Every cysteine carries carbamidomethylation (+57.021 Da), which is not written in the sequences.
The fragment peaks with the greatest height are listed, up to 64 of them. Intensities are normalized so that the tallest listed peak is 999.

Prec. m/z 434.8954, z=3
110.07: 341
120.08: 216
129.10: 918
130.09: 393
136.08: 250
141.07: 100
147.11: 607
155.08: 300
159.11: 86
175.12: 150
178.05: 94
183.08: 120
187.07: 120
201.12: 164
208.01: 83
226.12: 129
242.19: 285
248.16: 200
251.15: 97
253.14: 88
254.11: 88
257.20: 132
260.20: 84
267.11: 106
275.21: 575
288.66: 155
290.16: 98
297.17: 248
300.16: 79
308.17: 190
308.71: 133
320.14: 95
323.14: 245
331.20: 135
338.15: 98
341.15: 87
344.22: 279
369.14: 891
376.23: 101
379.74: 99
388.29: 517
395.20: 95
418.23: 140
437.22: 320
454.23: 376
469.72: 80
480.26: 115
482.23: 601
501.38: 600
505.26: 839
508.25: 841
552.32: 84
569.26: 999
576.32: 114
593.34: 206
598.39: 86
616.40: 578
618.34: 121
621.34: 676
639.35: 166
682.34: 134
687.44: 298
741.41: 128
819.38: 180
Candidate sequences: {"GIHEALISSM(+15.99)TK": "very high"}
Intensity explained: 47%
Protein: Uncharacterized protein (KIW84_071393, A0A9D4VKF0)
Position in protein: 307-318
Protein's organism: Pisum sativum
Neutral mass: 1301.664 Da
Order not shown by the fragments: G1-H3
Peak identities: y1 = 147.11, y2 = 248.16, y3 = 395.20, y4 = 482.23, y5 = 569.26, y6 = 682.34, b3 = 308.17, b4 = 437.22, b5 = 508.25, b6 = 621.34, y1-H2O = 129.10, y1-NH3 = 130.09, y3-CH4SO = 331.20, y4-CH4SO = 418.23, y5-CH4SO = 505.26, b3-H2O = 290.16, a5 = 480.26, a6 = 593.34, internal-HEA-H2O = 320.14, internal-HEA = 338.15, H immonium = 110.07

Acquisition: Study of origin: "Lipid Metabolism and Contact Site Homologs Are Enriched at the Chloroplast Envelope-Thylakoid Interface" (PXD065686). The origin of the sample is Lathyrus oleraceus. The sample: material: chloroplast membrane fraction; extract: sucrose gradient membrane fraction, in-gel tryptic digest. Protein cleavage by trypsin. Source instrument: Orbitrap Eclipse.